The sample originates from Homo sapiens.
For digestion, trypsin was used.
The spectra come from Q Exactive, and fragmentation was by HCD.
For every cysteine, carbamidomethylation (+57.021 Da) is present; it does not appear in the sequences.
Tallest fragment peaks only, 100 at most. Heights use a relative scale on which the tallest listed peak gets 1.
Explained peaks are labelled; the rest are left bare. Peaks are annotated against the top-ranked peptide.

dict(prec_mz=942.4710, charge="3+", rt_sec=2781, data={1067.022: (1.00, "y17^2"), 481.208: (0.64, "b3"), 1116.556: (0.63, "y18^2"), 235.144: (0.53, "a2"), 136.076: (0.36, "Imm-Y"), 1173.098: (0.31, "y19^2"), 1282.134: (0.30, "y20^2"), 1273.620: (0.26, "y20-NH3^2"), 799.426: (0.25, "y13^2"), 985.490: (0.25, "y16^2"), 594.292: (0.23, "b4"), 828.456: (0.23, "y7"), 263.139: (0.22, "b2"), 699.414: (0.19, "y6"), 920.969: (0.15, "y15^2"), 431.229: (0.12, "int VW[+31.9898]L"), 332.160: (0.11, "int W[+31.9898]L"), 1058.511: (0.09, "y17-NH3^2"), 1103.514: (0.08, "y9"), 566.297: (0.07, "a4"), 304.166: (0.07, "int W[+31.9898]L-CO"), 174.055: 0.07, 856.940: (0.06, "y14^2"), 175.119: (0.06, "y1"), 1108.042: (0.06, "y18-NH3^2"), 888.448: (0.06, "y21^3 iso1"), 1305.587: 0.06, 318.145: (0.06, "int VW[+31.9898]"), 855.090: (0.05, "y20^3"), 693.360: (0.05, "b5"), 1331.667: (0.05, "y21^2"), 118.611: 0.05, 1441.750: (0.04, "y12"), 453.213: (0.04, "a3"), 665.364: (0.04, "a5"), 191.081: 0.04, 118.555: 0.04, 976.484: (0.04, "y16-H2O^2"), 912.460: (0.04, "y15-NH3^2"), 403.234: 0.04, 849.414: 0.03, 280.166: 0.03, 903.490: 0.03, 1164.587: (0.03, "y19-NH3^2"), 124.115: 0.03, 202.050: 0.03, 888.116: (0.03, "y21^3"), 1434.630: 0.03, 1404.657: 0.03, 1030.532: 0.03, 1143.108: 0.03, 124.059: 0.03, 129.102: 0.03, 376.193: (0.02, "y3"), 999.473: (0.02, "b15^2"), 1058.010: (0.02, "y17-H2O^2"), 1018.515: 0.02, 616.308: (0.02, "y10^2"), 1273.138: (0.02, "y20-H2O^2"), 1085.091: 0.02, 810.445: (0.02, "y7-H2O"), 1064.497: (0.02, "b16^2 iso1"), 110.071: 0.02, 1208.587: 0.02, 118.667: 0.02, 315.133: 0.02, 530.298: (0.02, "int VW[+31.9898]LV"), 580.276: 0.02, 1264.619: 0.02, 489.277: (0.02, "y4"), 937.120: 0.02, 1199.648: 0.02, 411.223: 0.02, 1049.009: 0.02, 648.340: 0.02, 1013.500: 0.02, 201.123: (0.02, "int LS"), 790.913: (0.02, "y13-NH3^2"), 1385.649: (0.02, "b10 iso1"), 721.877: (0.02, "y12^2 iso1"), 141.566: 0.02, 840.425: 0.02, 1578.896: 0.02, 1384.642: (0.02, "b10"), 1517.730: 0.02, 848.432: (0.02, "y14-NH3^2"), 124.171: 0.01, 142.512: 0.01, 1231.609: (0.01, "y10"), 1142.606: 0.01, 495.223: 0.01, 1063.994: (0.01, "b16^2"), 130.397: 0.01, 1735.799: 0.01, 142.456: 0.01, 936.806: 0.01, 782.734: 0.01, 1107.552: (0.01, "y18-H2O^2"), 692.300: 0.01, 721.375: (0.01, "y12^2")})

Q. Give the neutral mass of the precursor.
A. Take the m/z, subtract 1.00728, multiply what remains by 3, and you get 2824.391 Da.

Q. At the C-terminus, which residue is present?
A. Arginine [R].

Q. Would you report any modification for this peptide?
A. Yes. Mods: dioxidation on W3.

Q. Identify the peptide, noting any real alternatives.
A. YVW[+31.9898]LVYEQDRPLKCDEPILSNR
Certainty: 90%